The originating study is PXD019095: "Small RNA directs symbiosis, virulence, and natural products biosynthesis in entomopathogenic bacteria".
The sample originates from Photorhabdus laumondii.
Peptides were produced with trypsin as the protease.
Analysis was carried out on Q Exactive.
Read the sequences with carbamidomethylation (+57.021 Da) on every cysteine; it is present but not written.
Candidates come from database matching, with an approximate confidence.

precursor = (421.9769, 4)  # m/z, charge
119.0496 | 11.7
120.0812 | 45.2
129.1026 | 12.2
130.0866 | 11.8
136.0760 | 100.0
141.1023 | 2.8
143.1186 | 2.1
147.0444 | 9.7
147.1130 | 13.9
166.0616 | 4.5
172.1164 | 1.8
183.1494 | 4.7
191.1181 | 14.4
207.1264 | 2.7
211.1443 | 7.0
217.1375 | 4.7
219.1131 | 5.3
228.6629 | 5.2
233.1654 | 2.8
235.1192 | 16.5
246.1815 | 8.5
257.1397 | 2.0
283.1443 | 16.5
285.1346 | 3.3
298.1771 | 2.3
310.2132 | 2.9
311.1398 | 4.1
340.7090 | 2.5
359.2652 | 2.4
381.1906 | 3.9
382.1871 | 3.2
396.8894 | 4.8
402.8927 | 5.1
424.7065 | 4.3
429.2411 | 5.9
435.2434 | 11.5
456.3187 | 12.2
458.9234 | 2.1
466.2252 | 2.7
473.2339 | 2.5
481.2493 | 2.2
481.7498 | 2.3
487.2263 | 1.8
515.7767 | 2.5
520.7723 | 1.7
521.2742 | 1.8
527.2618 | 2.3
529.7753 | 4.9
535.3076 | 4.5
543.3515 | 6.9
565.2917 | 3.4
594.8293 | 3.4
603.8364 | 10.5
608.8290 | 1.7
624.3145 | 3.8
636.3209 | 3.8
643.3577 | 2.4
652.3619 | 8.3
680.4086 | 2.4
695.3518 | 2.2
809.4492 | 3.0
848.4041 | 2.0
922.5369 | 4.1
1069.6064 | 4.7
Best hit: YFAPHFIEHSPLVK 0.99
Monoisotopic mass: 1683.8773 Da
Error: +0.7 ppm
Protein: Polyketide cyclase (GPY51_03975, A0A6L9JJG7)
Explained peaks: 120.0812 is imm. F | 129.1026 is y1-H2O | 130.0866 is y1-NH3 | 136.0760 is imm. Y | 147.1130 is y1 | 183.1494 is internal PL-CO | 191.1181 is internal FA-CO | 207.1264 is internal PH-CO | 211.1443 is internal PL | 219.1131 is internal FA | 228.6629 is y4++ | 235.1192 is internal PH | 246.1815 is y2 | 257.1397 is internal HF-CO | 283.1443 is a2 | 285.1346 is internal HF | 298.1771 is internal SPL | 310.2132 is internal PLV | 311.1398 is b2 | 340.7090 is y6++ | 359.2652 is y3 | 382.1871 is internal PHF | 402.8927 is y10+++ | 435.2434 is y11+++ | 456.3187 is y4 | 458.9234 is y12+++ | 527.2618 is internal HFIE | 535.3076 is y9++ | 543.3515 is y5 | 594.8293 is y10-H2O++ | 603.8364 is y10++ | 624.3145 is internal PHFIE | 643.3577 is y11-H2O++ | 652.3619 is y11++ | 680.4086 is y6 | 809.4492 is y7 | 922.5369 is y8 | 1069.6064 is y9